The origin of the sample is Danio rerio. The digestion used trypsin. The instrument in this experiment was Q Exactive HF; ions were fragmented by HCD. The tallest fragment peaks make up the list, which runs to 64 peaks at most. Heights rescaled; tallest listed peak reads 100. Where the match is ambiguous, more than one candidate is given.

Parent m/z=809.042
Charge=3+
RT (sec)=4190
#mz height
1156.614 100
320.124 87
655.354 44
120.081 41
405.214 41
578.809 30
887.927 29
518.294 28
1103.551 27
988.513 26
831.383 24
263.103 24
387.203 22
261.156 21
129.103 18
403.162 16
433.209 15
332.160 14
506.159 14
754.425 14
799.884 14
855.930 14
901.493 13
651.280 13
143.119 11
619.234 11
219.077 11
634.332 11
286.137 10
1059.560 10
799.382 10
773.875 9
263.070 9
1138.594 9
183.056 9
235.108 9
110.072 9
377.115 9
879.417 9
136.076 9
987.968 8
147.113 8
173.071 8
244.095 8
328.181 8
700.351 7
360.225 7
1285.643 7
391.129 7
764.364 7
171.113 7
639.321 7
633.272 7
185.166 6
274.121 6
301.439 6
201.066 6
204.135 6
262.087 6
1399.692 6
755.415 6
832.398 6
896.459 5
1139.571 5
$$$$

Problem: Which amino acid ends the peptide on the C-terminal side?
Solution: Lysine, K.

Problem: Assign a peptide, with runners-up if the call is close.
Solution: FDGLW[+31.9898]IDM[+15.9949]NEPASFVHGTVGGK, probability 90%

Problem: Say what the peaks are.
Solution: 1156.614 y12; 320.124 b3; 655.354 y7; 120.081 immonium F; 405.214 a4; 578.809 y12^2; 887.927 y17^2; 518.294 y6; 831.383 y16^2; 263.103 b2; 261.156 y3; 129.103 y1-18; 433.209 b4; 332.160 int LW[+31.9898]; 506.159 int DM[+15.9949]NE; 754.425 y8; 799.884 y16-64^2 iso1; 855.930 y17-64^2; 901.493 y9; 651.280 b5; 143.119 int GL-28; 634.332 y13-18^2; 1059.560 y11; 799.382 y16-64^2; 773.875 y15^2; 263.070 int DM[+15.9949]; 1138.594 y12-18; 235.108 a2; 110.072 immonium H; 377.115 int DM[+15.9949]N; 879.417 y17-17^2; 147.113 y1; 244.095 int NE; 328.181 y7^2; 700.351 y14^2; 360.225 y4; 391.129 int M[+15.9949]NE; 764.364 b6; 171.113 int GL; 633.272 b5-18; 204.135 y2; 262.087 int M[+15.9949]N; 1399.692 y14